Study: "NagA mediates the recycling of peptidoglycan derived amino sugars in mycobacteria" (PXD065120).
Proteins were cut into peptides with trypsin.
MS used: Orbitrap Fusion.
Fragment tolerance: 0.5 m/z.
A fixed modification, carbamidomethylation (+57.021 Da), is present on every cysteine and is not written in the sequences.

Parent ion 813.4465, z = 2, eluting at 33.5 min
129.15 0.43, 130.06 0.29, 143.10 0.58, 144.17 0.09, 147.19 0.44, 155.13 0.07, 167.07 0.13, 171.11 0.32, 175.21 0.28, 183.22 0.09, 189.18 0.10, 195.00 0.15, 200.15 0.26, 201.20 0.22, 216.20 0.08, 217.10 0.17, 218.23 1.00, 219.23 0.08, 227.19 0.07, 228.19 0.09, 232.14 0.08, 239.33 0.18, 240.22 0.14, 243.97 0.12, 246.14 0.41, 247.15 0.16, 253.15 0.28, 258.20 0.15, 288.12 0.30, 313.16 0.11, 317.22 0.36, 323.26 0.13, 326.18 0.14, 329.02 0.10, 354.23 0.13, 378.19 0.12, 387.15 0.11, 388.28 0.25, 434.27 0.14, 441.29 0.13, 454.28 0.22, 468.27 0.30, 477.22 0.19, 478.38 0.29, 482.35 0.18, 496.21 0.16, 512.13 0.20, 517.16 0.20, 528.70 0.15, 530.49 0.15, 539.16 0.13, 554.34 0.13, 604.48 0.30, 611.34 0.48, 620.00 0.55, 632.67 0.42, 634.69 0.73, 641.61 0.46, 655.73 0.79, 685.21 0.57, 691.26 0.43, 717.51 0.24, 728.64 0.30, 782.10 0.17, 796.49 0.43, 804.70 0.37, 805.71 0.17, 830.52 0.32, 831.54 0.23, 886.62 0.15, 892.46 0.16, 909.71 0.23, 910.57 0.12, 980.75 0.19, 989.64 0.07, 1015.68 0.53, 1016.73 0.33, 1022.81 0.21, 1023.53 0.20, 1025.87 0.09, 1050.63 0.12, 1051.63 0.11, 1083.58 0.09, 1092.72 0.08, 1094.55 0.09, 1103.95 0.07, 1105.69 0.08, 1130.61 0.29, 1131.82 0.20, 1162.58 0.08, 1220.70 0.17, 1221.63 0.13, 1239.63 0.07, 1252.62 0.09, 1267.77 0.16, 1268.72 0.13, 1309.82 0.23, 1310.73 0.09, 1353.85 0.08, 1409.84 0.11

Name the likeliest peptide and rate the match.
GLSTHDGKLLSEAVAK (prob. 99%)

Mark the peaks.
ion	m/z
y_1-H2O	129.15
a_2	143.10
y_1	147.19
b_2	171.11
y_2-H2O	200.15
y_2	218.23
b_3	258.20
y_3	317.22
y_4	388.28
a_5	468.27
b_5-H2O	478.38
b_5	496.21
y_6	604.48
b_6	611.34
b_12^2	620.00
y_12^2	634.69
y_13^2	685.21
y_7	717.51
y_14^2	728.64
b_8	796.49
prec-H2O^2	804.70
y_8	830.52
b_9-NH3	892.46
y_10	1015.68
y_10 M+1	1016.73
b_11-NH3	1092.72
y_11	1130.61
b_12-H2O	1220.70
y_12	1267.77
y_12 M+1	1268.72
b_13	1309.82
b_13 M+1	1310.73

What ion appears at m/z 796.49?
mz=796.49; ion=b_8; description=the first 8 residues (GLSTHDGK), charge 1+